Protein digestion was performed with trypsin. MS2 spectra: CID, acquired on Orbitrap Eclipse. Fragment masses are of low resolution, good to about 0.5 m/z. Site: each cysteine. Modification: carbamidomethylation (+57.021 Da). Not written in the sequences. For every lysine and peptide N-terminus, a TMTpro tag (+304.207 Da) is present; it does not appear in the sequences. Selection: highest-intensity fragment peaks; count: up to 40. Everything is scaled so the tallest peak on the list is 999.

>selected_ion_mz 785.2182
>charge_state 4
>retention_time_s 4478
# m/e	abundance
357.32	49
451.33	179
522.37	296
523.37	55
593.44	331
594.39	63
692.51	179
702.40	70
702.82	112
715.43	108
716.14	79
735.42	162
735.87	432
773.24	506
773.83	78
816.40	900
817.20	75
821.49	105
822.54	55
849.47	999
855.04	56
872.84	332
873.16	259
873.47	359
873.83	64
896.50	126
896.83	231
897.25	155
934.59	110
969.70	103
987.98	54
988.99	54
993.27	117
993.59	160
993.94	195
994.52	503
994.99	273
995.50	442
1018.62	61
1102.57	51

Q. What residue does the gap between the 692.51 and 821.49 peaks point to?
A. The observed gap, 128.98, agrees with the residue mass of glutamate (E), 129.04.

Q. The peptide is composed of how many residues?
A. 21 residues in total.

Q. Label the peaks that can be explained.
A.
* 451.33 = y(1)
* 522.37 = y(2)
* 523.37 = y(2) M+1
* 593.44 = y(3)
* 594.39 = y(3) M+1
* 692.51 = y(4)
* 715.43 = b(10)++
* 735.87 = b(15)+++
* 773.24 = b(11)++ or b(16)+++
* 816.40 = b(17)+++
* 821.49 = y(5)
* 822.54 = y(5) M+1
* 849.47 = b(18)+++
* 855.04 = y(11)++
* 872.84 = b(19)+++
* 896.50 = y(20)+++ or b(20)+++
* 934.59 = y(6)
* 969.70 = y(13)++
* 1102.57 = b(15)++

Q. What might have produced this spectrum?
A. FTRPVVVPNDDKGAVIEVAAK 0.99